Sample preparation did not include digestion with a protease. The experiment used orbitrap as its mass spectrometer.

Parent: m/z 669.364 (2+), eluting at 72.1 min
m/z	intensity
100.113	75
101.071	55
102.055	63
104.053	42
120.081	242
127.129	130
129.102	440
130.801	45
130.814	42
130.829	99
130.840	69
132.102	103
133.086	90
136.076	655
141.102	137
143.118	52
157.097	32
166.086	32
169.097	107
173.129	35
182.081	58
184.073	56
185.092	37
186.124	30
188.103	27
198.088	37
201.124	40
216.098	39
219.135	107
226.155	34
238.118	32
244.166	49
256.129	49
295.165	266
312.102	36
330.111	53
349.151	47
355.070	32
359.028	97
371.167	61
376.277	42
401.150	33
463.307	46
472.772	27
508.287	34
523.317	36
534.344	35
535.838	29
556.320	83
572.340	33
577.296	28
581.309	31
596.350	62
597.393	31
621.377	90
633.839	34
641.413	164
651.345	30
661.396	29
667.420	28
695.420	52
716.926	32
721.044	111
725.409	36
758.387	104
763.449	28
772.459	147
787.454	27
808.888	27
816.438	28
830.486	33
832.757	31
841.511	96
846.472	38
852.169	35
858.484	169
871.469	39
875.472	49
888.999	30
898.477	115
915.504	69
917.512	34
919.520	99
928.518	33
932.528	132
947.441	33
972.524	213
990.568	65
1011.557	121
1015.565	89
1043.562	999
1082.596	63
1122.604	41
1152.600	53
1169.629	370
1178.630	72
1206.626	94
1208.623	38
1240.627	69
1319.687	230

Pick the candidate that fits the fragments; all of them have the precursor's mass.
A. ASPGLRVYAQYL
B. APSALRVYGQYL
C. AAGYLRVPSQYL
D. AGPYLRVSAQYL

B, APSALRVYGQYL.

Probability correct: 99%
Assigned peaks: 1043.56 (b10); 136.08 (imm Y); 1169.63 (y10); 295.17 (y2); 858.48 (b8); 141.10 (a2); 1011.56 (y8); 898.48 (y7); 169.10 (b2); 132.10 (y1); 1206.63 (b11); 1015.57 (a10); 1178.63 (a11); 915.50 (b9); 1082.60 (y9); 596.35 (b6); 101.07 (imm Q); 1152.60 (y10-NH3); 695.42 (b7); 256.13 (b3); 349.15 (int(YGQ)); 185.09 (int(PS)); 633.84 (y11 2+); 830.49 (a8); 157.10 (int(PS-CO)); 238.12 (b3-H2O); 667.42 (a7)